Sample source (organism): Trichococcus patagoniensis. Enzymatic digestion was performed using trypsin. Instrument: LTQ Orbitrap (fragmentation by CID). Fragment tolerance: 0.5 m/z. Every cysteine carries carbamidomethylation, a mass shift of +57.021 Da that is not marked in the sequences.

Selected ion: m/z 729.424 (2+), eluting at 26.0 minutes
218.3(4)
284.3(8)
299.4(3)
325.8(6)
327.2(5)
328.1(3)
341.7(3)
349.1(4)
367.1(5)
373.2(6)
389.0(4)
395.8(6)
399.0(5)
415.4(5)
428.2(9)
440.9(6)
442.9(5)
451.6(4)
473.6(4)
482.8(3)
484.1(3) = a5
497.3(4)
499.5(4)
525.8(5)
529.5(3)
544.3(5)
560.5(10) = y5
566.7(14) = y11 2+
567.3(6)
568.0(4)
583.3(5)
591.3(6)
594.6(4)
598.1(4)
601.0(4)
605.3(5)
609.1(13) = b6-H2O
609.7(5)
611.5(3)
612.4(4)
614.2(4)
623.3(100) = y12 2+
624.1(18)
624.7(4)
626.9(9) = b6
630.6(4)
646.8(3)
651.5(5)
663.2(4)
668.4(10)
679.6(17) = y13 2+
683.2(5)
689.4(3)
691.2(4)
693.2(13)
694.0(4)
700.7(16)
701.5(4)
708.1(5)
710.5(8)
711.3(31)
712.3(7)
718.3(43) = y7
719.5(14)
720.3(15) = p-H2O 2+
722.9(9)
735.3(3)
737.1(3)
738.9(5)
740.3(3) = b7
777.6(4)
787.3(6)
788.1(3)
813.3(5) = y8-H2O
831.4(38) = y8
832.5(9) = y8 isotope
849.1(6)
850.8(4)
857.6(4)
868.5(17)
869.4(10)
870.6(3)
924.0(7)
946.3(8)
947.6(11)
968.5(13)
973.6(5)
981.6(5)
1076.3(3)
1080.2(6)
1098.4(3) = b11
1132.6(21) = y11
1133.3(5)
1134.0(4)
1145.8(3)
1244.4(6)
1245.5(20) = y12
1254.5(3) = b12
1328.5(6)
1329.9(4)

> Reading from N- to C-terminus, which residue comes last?
K, that is, lysine.

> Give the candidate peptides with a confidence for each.
1. VILGEDIGTTVRGK, 0.99

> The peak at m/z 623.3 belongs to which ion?
The signal at m/z 623.3 is annotated y12 2+: the last 12 residues (LGEDIGTTVRGK), charge 2+.

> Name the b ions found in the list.
b6, b7, b11 and b12.